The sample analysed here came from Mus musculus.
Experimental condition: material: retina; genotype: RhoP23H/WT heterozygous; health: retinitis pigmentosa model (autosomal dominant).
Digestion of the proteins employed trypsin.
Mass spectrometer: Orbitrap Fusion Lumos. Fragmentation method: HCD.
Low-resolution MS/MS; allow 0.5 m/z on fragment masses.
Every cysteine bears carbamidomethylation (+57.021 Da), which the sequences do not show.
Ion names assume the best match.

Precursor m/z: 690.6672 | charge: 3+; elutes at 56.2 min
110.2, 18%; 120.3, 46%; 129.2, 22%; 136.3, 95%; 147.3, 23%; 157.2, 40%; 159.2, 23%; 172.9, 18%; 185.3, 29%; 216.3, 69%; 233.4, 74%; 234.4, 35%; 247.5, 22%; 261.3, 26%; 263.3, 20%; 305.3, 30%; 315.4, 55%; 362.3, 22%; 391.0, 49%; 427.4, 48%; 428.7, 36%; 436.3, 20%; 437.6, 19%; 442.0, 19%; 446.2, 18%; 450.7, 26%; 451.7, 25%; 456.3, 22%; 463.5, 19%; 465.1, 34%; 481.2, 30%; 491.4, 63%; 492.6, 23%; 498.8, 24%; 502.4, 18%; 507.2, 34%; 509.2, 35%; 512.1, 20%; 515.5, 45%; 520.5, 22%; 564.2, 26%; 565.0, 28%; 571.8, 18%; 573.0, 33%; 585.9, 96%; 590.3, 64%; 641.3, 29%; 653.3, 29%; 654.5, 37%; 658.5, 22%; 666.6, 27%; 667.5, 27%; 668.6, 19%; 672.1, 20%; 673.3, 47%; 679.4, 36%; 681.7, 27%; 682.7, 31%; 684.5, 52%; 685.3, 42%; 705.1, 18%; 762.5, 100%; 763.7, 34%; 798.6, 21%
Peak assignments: y1 +K = 147.3, y3 +AS = 305.3, y4 +W = 491.4, y5 +V = 590.3, y7 +AT = 762.5, y8^2 +Y = 463.5, y9^2 +N = 520.5, b2 +LF = 261.3, b3 +T = 362.3, b6 +AHN = 684.5, b7 +N = 798.6, b10^2 +MTN = 573.0, b11^2 +Y = 654.5, y1-18 = 129.2, imm H = 110.2, imm F = 120.3, imm Y = 136.3, imm W = 159.2, y4 iso1 = 492.6, y7 iso1 = 763.7
Candidates:
* LFTAHNNMTNYATVWASK as its M+1 isotope (70%)
* LFTAHNNMTN(deam)YATVWASK (10%)
* something unlisted (20%)
Source protein: ATP-dependent RNA helicase A (Dhx9, O70133); Protein positions: 740-757; Organism: Mus musculus; Observed mass: 2068.980 Da (M+1 peak)